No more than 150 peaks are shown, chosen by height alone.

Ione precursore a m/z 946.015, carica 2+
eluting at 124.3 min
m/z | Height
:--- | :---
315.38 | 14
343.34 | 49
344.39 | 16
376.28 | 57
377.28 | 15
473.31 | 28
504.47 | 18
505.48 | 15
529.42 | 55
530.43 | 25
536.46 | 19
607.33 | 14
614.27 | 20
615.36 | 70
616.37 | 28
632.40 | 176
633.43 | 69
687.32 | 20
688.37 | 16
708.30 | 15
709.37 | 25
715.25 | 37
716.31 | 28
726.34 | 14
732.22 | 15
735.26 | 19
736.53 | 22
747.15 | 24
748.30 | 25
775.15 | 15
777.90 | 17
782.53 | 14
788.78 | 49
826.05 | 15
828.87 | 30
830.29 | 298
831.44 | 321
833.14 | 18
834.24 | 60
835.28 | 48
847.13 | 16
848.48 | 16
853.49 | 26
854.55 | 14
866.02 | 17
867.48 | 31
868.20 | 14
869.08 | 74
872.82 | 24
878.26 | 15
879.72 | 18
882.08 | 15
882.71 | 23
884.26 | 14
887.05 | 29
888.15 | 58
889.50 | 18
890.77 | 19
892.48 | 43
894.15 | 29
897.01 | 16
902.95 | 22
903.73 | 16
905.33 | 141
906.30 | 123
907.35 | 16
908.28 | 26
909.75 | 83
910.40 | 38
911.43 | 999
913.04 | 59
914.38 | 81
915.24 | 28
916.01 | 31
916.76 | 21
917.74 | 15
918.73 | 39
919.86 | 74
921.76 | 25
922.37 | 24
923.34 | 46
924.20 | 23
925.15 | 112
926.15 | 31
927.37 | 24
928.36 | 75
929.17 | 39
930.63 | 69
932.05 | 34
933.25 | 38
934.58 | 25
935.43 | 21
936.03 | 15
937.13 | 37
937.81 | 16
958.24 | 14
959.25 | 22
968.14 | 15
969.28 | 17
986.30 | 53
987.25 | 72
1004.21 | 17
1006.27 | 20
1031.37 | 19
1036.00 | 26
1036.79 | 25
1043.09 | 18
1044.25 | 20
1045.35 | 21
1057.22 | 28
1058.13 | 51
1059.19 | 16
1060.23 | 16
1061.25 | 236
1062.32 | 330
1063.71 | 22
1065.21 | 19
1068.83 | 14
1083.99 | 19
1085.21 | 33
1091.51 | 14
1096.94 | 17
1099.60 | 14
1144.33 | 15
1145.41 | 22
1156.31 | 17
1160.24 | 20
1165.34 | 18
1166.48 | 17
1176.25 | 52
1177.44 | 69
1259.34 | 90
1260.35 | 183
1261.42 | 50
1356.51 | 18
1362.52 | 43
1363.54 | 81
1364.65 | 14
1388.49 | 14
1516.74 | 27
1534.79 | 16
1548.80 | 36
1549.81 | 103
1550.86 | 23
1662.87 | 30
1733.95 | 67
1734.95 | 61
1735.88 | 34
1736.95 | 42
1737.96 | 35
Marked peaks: 376.28 = y1, 632.40 = y3, 747.15 = y4, 834.24 = y5, 905.33 = y6, 1061.25 = y8, 1362.52 = y10, 715.25 = b3, 830.29 = b4, 1259.34 = b9, 614.27 = y3-H2O, 377.28 = y1 isotope, 633.43 = y3 isotope
Best match: (+229.16)-LWWDGVASDQQK(+229.16)
Confidence: high
Modified residues: a TMT 6/10/11-plex tag on the N-terminus and a TMT 6/10/11-plex tag on K12; Theoretical neutral mass: 1890.0041 Da; Explained intensity: 18%; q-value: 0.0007; Protein match: Epididymis-specific alpha-mannosidase (MAN2B2, Q9Y2E5); Protein positions: 82-93; Protein's organism: Homo sapiens; Observed mass: 1890.015 Da; Order not shown by the fragments: L1-W2, G5-V6

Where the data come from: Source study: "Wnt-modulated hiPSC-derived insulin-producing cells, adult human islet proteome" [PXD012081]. Taxon: Homo sapiens. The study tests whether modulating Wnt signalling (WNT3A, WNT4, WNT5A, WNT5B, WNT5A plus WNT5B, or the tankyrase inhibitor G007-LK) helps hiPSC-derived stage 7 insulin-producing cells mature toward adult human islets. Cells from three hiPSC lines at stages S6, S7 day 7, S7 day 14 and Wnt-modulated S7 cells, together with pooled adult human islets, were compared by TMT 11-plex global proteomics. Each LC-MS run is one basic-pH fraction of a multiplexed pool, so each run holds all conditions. Sample details: run type: fraction series; material: hiPSC-derived pancreatic endocrine cells and adult pancreatic islets (mixed in TMT pool); extract: basic pH reversed-phase peptide fraction. Protease used: trypsin. Note that the data were acquired on Orbitrap Fusion with CID fragmentation. Fragment m/z values are accurate only to about 0.5.